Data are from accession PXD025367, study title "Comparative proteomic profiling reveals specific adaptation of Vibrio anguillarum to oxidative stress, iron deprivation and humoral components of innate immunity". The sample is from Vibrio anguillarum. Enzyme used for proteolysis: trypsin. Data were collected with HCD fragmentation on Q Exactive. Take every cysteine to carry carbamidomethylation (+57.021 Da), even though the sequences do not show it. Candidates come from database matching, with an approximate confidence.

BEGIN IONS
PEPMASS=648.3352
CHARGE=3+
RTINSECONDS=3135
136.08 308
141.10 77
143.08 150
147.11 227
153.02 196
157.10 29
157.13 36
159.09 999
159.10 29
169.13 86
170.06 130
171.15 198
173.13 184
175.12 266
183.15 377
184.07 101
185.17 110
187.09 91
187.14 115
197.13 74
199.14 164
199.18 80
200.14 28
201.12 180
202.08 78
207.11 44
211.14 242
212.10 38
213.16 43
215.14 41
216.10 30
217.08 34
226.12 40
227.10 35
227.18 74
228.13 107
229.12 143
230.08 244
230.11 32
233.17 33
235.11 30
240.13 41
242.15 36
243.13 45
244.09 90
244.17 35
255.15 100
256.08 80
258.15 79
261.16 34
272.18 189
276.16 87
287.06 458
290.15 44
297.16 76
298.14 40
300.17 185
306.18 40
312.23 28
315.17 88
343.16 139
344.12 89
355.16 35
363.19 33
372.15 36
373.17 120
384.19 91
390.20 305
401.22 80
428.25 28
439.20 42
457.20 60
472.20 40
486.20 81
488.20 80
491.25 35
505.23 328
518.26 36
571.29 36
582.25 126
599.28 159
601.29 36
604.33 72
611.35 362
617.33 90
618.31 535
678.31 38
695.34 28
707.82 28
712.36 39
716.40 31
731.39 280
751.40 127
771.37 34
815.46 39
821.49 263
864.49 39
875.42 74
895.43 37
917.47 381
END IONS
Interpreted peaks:
* 147.11 = y1 +K
* 276.16 = y2 +E
* 390.20 = y3 +N
* 505.23 = y4 +D
* 618.31 = y5 +L
* 731.39 = y6 +L
* 917.47 = y7 +W
* 143.08 = b2 +AA
* 372.15 = b4 +ND
* 486.20 = b5 +N
* 599.28 = b6 +L
* 712.36 = b7 +L
* 258.15 = y2-18
* 373.17 = y3-17
* 187.09 = y3-17^2+
* 488.20 = y4-17
* 601.29 = y5-17
* 582.25 = b6-17
* 695.34 = b7-17
* 895.43 = b9-18
* 297.16 = int(LNS-18)
* 315.17 = int(LNS)
* 343.16 = int(DNL)
* 344.12 = int(NDN)
* 428.25 = int(LLNS)
* 457.20 = int(NDNL)
* 472.20 = int(LDNE)
* 159.09 = imm W
Candidate: AANDNLLNSIWLLDNEK (0.99)
Elemental formula: C85H135N23O29 | Theoretical neutral mass: 1941.9796 Da | Share of listed intensity explained: 40% | Cleavages seen: 12 of 16 | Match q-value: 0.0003 | Measured neutral mass: 1941.984 Da